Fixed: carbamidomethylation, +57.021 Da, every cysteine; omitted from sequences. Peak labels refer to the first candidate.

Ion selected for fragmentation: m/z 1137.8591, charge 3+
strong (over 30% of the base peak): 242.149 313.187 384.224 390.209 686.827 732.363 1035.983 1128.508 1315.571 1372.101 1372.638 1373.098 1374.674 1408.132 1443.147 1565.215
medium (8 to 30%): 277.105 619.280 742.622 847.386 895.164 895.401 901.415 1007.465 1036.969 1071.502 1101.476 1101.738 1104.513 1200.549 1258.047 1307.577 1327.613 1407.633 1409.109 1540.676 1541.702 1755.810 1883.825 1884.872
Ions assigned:
internal-LQ	242.149
internal-LQA	313.187
internal-LQAA	384.224
y(4)	390.209
y(7)	619.280
y(15)++	686.827
y(8)	732.363
y(9)	847.386
y(21)++	1007.465
y(22)++	1035.983
y(23)++	1071.502
y(12)	1104.513
y(25)++	1200.549
y(26)++	1258.047
y(27)++	1315.571
y(28)++	1372.101
y(15)	1372.638
y(29)++	1407.633
y(29)++ 13C	1408.132
y(30)++	1443.147
Proposed sequence: ERLQAALDDEEAGGRPAMEPGNGSLDLGGDSAGR
Confidence: probable, 90%
Monoisotopic mass: 3410.5757 Da
Precursor mass error: -5.9 ppm
Cleavages seen: 15 of 33
Source protein: Heterogeneous nuclear ribonucleoprotein U (HNRNPU, Q00839)
Location: 36-69
Protein's organism: Homo sapiens
Measured neutral mass: 3410.555 Da
Residues whose order the peaks leave open: E1-Q4, G14-E19, P20-N22, G23-L25, G28-D30, S31-R34

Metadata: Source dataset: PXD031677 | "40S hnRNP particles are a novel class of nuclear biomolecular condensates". Sample: Homo sapiens. The digestion used trypsin.